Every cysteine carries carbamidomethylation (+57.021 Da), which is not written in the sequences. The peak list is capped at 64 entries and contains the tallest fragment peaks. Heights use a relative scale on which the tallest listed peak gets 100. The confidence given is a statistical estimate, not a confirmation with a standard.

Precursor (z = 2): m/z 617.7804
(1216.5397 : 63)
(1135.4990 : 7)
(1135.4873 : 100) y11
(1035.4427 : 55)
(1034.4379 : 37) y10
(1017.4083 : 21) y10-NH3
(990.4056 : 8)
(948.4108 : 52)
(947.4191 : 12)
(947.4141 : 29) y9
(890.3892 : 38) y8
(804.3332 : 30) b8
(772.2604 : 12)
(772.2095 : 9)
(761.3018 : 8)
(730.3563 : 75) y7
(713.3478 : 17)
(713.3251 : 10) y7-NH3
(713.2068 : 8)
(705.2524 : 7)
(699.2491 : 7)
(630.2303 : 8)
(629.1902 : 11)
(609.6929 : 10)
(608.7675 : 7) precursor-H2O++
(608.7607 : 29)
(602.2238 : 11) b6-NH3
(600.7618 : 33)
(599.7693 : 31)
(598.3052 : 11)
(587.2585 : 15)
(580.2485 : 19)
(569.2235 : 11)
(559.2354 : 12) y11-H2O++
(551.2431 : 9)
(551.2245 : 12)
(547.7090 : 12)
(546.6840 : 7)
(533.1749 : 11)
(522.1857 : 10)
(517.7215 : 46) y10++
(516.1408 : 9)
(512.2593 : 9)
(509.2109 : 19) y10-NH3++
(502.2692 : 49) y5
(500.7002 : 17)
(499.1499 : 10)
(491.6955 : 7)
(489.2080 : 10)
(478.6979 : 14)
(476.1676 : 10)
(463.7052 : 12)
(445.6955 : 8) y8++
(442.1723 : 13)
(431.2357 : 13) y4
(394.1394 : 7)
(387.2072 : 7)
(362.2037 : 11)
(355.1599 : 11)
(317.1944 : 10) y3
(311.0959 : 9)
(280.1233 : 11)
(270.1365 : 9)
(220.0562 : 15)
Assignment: VTSGCNNANAAR, 99%
PTMs: only the fixed ones
Elemental formula: C46H79N19O19S
Theoretical neutral mass: 1233.5520 Da
Backbone bonds with an ion: 8 of 11
Precursor neutral mass: 1233.546 Da

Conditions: Organism: Akkermansia muciniphila ATCC BAA-835. The digestion used trypsin. Analysis was carried out on timsTOF Pro.